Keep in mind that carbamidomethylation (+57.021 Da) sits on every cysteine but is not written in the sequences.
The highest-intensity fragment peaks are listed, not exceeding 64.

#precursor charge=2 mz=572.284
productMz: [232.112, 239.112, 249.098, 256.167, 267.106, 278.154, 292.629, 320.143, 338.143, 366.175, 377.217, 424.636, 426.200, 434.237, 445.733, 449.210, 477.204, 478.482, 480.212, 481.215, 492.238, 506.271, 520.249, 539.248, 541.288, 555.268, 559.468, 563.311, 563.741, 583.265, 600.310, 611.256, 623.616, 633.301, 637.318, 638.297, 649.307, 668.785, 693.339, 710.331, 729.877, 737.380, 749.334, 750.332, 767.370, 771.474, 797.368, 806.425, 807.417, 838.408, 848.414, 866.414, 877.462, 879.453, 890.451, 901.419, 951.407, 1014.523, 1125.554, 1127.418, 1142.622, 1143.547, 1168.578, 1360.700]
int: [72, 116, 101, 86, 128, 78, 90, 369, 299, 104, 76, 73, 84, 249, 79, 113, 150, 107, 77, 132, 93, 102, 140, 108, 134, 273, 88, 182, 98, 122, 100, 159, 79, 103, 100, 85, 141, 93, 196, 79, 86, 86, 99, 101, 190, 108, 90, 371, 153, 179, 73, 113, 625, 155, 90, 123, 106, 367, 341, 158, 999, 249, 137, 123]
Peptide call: EHALCVGVMK - 99%
PTMs: only the fixed ones
Molecular formula: C48H82N14O14S2
Calculated mass: 1142.5576 Da
Cleavages seen: 8 of 9
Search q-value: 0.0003
From protein: Malignant T-cell-amplified sequence 2 (Mcts2, Q9CQ21)
Protein positions: 140-149
Order not shown by the fragments: M9-K10
Fragment ions:
a2	239.11
b2-H2O	249.10
internal VGV	256.17
b2	267.11
y2	278.15
b3	338.14
y3	377.22
y4	434.24
a5	583.27
b5	611.26
y6	693.34
b6	710.33
b7-H2O	749.33
y7	806.43
b8-H2O	848.41
b8	866.41
y8	877.46
y9	1014.52

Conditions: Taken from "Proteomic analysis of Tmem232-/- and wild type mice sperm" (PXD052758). Species: Mus musculus. The sample: material: sperm from caudal epididymis; time: 8 weeks old; multiplexed genotypes: Tmem232 knockout and wild type. The digestion used trypsin. Instrument of acquisition: timsTOF Pro. Note that fragments of known charge are reported as if singly charged.